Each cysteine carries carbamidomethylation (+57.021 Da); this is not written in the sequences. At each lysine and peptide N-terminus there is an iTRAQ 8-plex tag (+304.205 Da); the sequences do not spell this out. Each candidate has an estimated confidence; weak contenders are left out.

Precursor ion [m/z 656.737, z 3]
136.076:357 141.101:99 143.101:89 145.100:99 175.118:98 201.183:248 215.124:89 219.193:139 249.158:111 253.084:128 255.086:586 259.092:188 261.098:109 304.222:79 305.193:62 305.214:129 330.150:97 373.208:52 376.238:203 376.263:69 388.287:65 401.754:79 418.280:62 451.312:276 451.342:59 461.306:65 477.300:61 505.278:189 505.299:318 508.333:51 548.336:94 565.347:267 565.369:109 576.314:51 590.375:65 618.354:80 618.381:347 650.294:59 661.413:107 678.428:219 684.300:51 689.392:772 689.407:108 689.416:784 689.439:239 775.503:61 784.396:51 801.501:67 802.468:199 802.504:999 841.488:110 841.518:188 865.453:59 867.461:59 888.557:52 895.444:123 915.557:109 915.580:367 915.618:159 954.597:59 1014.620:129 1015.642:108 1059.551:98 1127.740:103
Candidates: {"AELALLVLYLNK": 0.99}
Modified residues: only the fixed ones; Explained intensity: 41%; Taxon: Arachis hypogaea; Observed mass: 1967.189 Da; Residues whose order the peaks leave open: A1-E2, Y9-L10
Fragment assignments:
m/z 136.076: imm Y
m/z 305.214: whole tag
m/z 451.312: y1+
m/z 477.300: a2+
m/z 505.299: b2+
m/z 548.336: y2-NH3+
m/z 565.369: y2+
m/z 590.375: a3+
m/z 618.381: b3+
m/z 661.413: y3-NH3+
m/z 689.416: b4+
m/z 802.504: b5+
m/z 841.518: y4+
m/z 915.580: b6+
m/z 954.597: y5+
m/z 1127.740: b8+

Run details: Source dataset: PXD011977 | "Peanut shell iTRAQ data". The sample is from Arachis hypogaea. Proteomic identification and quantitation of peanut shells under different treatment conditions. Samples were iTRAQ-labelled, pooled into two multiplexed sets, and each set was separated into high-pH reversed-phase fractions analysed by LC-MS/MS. Experimental condition: run type: fraction series; material: shell; extract: high-pH reversed-phase peptide fraction; itraq channels: mixed treatment conditions. Protease used: trypsin. Mass spectrometer used: TripleTOF 5600.